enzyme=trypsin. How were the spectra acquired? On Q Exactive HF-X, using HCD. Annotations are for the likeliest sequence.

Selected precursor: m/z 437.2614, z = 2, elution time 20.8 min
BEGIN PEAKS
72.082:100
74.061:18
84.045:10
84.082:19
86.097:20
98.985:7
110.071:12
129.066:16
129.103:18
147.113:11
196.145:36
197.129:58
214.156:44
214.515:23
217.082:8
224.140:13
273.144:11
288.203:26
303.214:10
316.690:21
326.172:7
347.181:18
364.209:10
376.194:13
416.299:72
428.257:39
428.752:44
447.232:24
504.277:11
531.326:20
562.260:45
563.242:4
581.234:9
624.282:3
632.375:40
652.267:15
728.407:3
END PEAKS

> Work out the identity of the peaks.
y1+ +K	147.113
y2+ +R	303.214
y3+ +I	416.299
y4+ +D	531.326
y5+ +T	632.375
y5++	316.690
b6++	364.209
y1-H2O+	129.103
b2-H2O+	224.140
b3-NH3+	326.172
a2+	214.156
precursor-H2O++	428.257
precursor-NH3++	428.752
internal TD	217.082
imm(T)	74.061
imm(Q-NH3)	84.045
imm(K-NH3)	84.082
imm(L/I)	86.097

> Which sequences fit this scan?
- QITDIRK	near certain

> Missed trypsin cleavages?
Missed sites: 1, after R6.